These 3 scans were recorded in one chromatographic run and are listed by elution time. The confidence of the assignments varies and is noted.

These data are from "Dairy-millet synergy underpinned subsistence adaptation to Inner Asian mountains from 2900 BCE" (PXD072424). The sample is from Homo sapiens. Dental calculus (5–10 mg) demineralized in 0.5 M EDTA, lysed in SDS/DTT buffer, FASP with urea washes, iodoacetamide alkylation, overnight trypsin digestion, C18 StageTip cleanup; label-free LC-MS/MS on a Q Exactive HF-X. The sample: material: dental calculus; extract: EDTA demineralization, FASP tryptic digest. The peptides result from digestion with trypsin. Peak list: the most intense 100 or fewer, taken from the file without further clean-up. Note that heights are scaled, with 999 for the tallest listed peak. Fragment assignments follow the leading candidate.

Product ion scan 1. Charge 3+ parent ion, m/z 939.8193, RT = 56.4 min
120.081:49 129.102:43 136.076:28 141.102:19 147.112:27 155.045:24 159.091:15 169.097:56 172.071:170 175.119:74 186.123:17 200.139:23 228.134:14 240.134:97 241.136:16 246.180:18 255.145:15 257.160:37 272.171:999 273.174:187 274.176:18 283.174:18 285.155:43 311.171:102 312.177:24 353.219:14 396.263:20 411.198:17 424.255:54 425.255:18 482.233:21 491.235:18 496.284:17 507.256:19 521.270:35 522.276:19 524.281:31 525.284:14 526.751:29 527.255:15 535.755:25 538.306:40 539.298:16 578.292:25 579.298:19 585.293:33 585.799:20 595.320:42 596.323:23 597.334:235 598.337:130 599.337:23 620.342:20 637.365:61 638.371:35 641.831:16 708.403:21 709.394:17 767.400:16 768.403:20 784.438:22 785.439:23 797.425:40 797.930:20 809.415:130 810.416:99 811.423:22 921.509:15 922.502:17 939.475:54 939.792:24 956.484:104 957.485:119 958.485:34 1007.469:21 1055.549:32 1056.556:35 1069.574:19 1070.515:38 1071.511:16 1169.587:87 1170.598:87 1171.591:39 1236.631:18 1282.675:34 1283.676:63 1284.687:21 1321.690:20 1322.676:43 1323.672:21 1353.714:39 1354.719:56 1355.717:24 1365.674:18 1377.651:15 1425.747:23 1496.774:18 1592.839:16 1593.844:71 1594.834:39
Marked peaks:
mz,ion
147.112,y1 +K
246.180,y2 +V
1236.631,y10
1365.674,y11 +Q[+0.9840]
768.403,y13^2 +AV
1070.515,b10
535.755,b10^2
1169.587,b11 +V
585.293,b11^2
1282.675,b12 +L
641.831,b12^2
1353.714,b13 +A
129.102,y1-18
169.097,b2-18
491.235,b9-18^2
526.751,b10-18^2
527.255,b10-18^2 iso1
585.799,b11^2 iso1
1071.511,b10 iso1
1170.598,b11 iso1
1354.719,b13 iso1
1355.717,b13 iso2
Peptide call: SVRPN[+0.9840]DEVTAVLAVQ[+0.9840]TELKEC[+57.0215]MVVK (prob. 75%)
Observed mass: 2816.436 Da

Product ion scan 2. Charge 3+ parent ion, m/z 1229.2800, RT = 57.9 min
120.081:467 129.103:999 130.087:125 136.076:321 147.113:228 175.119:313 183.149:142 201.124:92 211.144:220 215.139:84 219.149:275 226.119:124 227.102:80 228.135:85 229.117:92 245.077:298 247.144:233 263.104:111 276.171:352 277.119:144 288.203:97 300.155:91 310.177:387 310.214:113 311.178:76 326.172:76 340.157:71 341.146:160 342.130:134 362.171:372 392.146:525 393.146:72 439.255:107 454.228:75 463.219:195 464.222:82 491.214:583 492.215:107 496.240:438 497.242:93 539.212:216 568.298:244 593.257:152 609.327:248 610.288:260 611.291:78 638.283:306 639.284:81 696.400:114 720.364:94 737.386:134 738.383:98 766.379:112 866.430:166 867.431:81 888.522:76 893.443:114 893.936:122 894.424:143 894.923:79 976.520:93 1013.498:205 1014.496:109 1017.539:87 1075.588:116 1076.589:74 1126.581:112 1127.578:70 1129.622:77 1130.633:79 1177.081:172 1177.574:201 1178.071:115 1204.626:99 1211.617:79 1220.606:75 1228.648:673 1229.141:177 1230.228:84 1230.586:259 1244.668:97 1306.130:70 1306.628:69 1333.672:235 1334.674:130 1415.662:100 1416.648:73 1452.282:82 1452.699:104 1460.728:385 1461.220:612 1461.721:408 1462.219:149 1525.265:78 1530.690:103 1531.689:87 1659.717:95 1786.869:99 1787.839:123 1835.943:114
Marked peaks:
mz,ion
147.113,y1 +K
310.177,y2 +Y
496.240,y4 +GE
609.327,y5 +L
737.386,y6 +Q
866.430,y7 +E
1013.498,y8 +F
1126.581,y9 +L
1415.662,y11 +C[+57.0215]E
1530.690,y12 +N[+0.9840]
1659.717,y13 +Q[+0.9840]
1787.839,y14 +K
894.424,y14^2
1177.081,y19^2
1306.130,y21^2 +EE
1460.728,y24^2 +PLV
247.144,b2 +VF
362.171,b3 +D
491.214,b4 +E
638.283,b5 +F
766.379,b6 +K
976.520,b8 +PL
1075.588,b9 +V
1204.626,b10 +E
1333.672,b11 +E
129.103,y1-18
130.087,y1-17
720.364,y6-17
219.149,a2
463.219,a4
610.288,a5
738.383,a6
183.149,int. PL-28
201.124,int. VE-28
211.144,int. PL
226.119,int. PQ
227.102,int. EP
228.135,int. NL
229.117,int. VE
245.077,int. DE
263.104,int. FD
276.171,int. FK
277.119,int. EF
300.155,int. LGE
310.214,int. PLV
392.146,int. FDE
439.255,int. PLVE
539.212,int. FDEF
568.298,int. PLVEE
120.081,F immonium
136.076,Y immonium
311.178,y2 iso1
393.146,int. FDE iso1
464.222,a4 iso1
492.215,b4 iso1
497.242,y4 iso1
611.291,a5 iso1
639.284,b5 iso1
867.431,y7 iso1
894.923,y14^2 iso1
1014.496,y8 iso1
1076.589,b9 iso1
1127.578,y9 iso1
1177.574,y19^2 iso1
1178.071,y19^2 iso2
1306.628,y21^2 iso1
1334.674,b11 iso1
1461.220,y24^2 iso1
1461.721,y24^2 iso2
1462.219,y24^2 iso3
1531.689,y12 iso1
Peptide call: VFDEFKPLVEEPQNLIKQ[+0.9840]N[+0.9840]C[+57.0215]ELFEQLGEYK (prob. 98%)
Formula: C168H253N37O54S
Precursor error: +7.4 ppm
Bond coverage: 21 of 29
Observed mass: 3684.818 Da

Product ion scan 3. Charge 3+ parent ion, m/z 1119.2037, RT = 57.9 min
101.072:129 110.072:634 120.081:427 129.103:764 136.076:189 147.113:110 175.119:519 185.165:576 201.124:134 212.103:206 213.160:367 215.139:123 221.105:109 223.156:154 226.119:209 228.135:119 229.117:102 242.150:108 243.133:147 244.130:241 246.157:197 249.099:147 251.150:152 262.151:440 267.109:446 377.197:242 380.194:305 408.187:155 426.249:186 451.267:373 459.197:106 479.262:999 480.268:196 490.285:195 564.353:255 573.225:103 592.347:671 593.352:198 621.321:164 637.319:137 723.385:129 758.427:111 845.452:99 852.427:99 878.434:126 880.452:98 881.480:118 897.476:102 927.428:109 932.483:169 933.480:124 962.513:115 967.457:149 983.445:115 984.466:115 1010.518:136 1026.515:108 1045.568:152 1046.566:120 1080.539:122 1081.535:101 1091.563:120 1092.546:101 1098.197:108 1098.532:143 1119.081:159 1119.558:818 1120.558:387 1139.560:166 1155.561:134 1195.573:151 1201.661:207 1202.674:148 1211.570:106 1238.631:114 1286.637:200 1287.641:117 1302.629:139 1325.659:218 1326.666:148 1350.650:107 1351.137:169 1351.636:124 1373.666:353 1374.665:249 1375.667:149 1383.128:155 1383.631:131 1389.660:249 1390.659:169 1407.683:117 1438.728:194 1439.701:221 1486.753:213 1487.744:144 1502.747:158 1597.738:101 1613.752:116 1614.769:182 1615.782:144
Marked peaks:
mz,ion
175.119,y1 +R
246.157,y2 +A
377.197,y3 +M
490.285,y4 +L
637.319,y5 +M[+15.9949]
897.476,y7 +FI
1026.515,y8 +E
1155.561,y9 +E
1302.629,y10 +F
1389.660,y11 +S
1502.747,y12 +L
880.452,y14^2 +KQ[+0.9840]
213.160,b2 +VI
479.262,b4 +EH
592.347,b5 +I
723.385,b6 +M
852.427,b7 +E
967.457,b8 +D
1080.539,b9 +L
1195.573,b10 +D
927.428,b16^2
962.513,y8-64
1091.563,y9-64
1238.631,y10-64
1325.659,y11-64
1613.752,y13-18
1614.769,y13-17
185.165,a2
451.267,a4
564.353,a5
380.194,int. IEH
110.072,H immonium
120.081,F immonium
480.268,b4 iso1
593.352,b5 iso1
1081.535,b9 iso1
1326.666,y11-64 iso1
1390.659,y11 iso1
1615.782,y13-17 iso1
Peptide call: VIEHIMEDLDTNADKQ[+0.9840]LSFEEFIM[+15.9949]LMAR (prob. 95%)
Formula: C146H231N35O49S3
Precursor error: +2.1 ppm
Bond coverage: 20 of 27
Observed mass: 3354.589 Da